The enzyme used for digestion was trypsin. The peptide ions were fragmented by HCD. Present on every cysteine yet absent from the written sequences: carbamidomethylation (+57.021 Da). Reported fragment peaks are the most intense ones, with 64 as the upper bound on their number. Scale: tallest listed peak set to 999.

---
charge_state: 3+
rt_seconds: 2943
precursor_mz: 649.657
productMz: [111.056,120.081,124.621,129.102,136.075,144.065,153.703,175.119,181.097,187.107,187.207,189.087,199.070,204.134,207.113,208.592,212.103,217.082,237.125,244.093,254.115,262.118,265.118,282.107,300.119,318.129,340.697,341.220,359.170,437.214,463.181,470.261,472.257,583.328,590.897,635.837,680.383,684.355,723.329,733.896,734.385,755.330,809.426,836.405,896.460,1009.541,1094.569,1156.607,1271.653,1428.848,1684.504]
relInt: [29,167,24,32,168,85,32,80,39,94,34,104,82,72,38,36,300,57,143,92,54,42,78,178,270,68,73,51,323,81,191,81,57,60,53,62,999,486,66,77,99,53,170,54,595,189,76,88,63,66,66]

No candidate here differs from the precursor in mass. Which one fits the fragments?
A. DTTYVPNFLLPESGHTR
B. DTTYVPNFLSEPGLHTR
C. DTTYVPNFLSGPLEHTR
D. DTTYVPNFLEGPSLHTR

B
Matched b and y fragment ions: 11 for A, 15 for B, 12 for C and 11 for D.

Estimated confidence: 0.99
Fragment matches: F immonium at 120.081 | Y immonium at 136.075 | y1 at 175.119 | a2 at 189.087 | b2-H2O at 199.070 | y3++ at 207.113 | internal-PN at 212.103 | b2 at 217.082 | internal-TY-CO at 237.125 | internal-NF at 262.118 | internal-TY at 265.118 | b3-H2O at 300.119 | b3 at 318.129 | y6++ at 340.697 | internal-PNF at 359.170 | b4-H2O at 463.181 | internal-PNFL at 472.257 | y5 at 583.328 | y11++ at 635.837 | y6 at 680.383 | y12++ at 684.355 | y13++ at 733.896 | y7 at 809.426 | b15++ at 836.405 | y8 at 896.460 | y9 at 1009.541 | y10 at 1156.607